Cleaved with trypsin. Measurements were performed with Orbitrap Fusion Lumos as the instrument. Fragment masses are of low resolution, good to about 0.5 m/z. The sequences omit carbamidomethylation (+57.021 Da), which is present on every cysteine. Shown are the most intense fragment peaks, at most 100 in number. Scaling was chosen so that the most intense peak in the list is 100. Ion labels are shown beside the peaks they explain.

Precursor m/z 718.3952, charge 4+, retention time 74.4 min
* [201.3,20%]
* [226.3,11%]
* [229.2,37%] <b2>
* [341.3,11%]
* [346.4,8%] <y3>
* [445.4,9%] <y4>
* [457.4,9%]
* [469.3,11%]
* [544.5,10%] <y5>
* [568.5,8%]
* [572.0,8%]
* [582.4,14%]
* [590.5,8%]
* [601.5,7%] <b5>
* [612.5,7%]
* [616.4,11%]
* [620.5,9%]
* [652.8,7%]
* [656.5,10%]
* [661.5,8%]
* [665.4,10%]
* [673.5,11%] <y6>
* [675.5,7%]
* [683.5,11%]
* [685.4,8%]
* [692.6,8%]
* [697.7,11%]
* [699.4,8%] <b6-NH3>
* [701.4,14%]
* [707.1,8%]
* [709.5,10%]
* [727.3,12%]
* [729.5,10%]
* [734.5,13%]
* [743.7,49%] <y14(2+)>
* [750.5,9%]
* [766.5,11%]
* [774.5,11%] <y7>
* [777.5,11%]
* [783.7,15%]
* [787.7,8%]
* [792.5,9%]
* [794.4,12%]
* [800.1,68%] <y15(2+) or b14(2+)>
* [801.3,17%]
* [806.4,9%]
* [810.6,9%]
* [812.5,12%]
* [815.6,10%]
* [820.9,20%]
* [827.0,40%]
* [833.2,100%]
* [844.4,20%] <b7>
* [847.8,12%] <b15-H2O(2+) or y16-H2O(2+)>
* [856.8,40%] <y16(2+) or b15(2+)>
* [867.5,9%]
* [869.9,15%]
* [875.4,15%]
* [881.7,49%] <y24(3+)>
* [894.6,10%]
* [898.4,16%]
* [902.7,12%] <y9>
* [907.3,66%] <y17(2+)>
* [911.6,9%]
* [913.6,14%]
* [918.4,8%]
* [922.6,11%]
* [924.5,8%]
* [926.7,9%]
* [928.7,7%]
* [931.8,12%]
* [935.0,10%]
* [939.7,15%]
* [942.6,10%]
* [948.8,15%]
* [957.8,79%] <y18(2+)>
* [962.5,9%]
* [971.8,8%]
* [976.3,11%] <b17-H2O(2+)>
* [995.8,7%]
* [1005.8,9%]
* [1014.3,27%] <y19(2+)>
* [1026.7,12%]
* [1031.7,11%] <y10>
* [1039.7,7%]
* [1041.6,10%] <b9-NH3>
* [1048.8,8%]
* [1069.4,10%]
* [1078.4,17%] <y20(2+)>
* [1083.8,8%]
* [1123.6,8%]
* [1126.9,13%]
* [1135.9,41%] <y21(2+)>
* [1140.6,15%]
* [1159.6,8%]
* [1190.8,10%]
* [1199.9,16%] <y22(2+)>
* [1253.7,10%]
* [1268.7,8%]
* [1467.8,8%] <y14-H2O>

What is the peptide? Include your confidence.
VEFPQDQLTTLIGRIQEAGTEVVKAK, probability 99%

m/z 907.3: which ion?
m/z 907.3 is assigned as y17(2+), that is, the last 17 residues (TLIGRIQEAGTEVVKAK), charge 2+.

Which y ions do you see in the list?
y3, y4, y5, y6, y7, y9, y10, y14, y17, y18, y19, y20, y21, y22 and y24.

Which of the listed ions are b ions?
b2, b5 and b7.